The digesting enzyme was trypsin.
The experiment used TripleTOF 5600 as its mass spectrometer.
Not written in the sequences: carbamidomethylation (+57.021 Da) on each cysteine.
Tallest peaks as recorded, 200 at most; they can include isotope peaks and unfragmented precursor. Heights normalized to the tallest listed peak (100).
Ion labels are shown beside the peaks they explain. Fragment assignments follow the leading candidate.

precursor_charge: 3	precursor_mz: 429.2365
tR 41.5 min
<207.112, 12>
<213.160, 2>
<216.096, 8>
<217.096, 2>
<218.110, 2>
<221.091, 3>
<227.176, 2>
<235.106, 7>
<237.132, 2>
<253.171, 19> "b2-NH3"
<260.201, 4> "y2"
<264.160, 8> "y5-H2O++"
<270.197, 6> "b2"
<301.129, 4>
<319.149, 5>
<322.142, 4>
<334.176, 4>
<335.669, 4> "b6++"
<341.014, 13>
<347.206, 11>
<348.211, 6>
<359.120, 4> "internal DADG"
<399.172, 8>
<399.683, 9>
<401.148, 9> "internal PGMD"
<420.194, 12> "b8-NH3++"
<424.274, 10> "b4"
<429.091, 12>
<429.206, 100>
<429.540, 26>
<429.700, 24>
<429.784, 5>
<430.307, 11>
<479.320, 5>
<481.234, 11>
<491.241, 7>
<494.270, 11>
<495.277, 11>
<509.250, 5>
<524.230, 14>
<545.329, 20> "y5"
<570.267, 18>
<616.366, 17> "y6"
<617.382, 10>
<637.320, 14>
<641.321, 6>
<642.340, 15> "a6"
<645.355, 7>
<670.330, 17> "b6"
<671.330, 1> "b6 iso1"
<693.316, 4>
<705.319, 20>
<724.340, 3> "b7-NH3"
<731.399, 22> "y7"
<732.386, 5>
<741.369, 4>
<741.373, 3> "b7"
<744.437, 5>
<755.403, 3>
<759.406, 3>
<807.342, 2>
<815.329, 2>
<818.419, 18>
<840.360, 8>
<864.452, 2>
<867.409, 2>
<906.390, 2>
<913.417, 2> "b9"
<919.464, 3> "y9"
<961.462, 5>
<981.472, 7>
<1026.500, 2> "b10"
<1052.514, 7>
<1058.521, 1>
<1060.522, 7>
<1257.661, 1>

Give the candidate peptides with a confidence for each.
* LRPGMDADGIIK	0.99

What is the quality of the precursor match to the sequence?
The mass error is +1.3 ppm, as the calculated m/z is 429.2359.

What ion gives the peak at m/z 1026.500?
At m/z 1026.500 the ion is b10, which denotes the first 10 residues (LRPGMDADGI), charge 1+.